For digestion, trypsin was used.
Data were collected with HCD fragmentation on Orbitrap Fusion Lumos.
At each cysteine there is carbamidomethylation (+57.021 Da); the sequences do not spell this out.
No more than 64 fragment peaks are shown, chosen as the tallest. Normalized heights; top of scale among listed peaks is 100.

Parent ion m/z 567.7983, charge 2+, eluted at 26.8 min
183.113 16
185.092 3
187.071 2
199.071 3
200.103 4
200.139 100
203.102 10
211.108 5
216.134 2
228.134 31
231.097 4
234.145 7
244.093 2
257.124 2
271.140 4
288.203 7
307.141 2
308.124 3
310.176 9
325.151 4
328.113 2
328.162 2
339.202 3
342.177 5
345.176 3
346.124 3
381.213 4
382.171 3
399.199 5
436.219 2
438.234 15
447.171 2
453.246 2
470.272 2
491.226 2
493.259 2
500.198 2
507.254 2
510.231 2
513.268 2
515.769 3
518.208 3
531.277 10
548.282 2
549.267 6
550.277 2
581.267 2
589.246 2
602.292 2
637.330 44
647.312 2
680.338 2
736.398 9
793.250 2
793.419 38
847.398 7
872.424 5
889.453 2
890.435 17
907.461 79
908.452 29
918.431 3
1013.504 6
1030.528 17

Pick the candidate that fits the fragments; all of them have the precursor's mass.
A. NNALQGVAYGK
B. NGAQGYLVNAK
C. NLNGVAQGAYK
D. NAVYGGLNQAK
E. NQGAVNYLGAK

The answer is NLNGVAQGAYK, option C.

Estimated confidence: firm
Fragment assignments: int AQ at 200.103, a2 at 200.139, b2-NH3 at 211.108, b2 at 228.134, int AQG at 257.124, int NGV at 271.140, y2 at 310.176, b3-NH3 at 325.151, int AQGA at 328.162, b3 at 342.177, y3 at 381.213, b4-NH3 at 382.171, b4 at 399.199, y4 at 438.234, y5-NH3 at 549.267, y6 at 637.330, b7-NH3 at 680.338, y7 at 736.398, y8 at 793.419, y9-NH3 at 890.435, y9 at 907.461